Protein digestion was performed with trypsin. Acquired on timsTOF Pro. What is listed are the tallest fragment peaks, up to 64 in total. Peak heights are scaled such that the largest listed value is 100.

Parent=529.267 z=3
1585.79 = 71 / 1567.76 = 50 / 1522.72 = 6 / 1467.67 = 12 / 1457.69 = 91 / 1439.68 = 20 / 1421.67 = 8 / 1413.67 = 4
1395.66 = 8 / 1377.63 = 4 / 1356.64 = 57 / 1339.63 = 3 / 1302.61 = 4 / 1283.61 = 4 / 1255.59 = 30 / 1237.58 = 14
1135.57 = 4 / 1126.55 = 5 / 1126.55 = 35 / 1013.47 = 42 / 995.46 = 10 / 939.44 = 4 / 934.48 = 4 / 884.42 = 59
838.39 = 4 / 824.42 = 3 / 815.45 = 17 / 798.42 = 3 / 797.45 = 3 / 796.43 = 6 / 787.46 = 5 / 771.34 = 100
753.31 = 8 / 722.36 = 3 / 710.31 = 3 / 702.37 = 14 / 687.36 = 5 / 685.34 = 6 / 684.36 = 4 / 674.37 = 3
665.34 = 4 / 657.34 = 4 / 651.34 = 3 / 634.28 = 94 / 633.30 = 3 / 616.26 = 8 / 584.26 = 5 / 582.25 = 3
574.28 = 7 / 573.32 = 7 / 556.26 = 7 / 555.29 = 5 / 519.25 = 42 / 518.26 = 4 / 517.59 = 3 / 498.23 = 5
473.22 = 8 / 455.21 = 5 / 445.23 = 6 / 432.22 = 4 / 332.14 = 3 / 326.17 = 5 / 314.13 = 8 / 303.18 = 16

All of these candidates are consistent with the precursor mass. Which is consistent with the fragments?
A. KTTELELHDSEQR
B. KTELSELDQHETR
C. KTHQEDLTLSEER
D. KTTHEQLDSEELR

It is A, KTTELELHDSEQR. Ion types: b and y; matched: 15 for A, 2 for B, 2 for C and 3 for D.

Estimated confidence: 99%
Peaks accounted for:
303.18  y2
314.13  internal TTE-H2O
332.14  internal TTE
432.22  y3
445.23  internal TTEL
473.22  internal TELE
498.23  y8-H2O²⁺
519.25  y4
573.32  b5
634.28  y5
674.37  a6
684.36  b6-H2O
685.34  b6-NH3
702.37  b6
771.34  y6
787.46  a7
797.45  b7-H2O
798.42  b7-NH3
815.45  b7
884.42  y7
995.46  y8-H2O
1013.47  y8
1126.55  y9
1237.58  y10-H2O
1255.59  y10
1283.61  b11
1339.63  y11-NH3
1356.64  y11
1439.68  y12-H2O
1457.69  y12
1585.79  parent